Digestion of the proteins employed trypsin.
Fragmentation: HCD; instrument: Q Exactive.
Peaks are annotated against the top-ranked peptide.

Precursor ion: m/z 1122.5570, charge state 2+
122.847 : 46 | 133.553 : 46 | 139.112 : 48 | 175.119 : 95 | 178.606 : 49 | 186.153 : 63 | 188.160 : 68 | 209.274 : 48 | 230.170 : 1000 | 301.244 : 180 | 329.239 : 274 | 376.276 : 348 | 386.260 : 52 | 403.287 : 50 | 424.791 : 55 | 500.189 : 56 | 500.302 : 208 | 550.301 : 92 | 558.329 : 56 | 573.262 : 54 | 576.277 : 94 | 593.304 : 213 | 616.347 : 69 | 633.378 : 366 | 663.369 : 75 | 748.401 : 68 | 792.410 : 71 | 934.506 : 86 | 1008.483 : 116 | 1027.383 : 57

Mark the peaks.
{"y1 +K[TMT6plex]": 376.28, "y3 +QE": 633.38, "y4 +D": 748.40, "y6 +SV": 934.51, "b1 +[TMT6plex]-V": 329.24, "b2 +G": 386.26, "b3 +N": 500.30, "b4 +Y": 663.37, "b5 +E": 792.41, "b7 +TD": 1008.48, "y3-NH3": 616.35, "a1": 301.24, "intact tag": 230.17}

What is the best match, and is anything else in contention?
[TMT6plex]-VGNYETDTNSSVDQEK[TMT6plex] [99%]

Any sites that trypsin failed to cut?
No, none.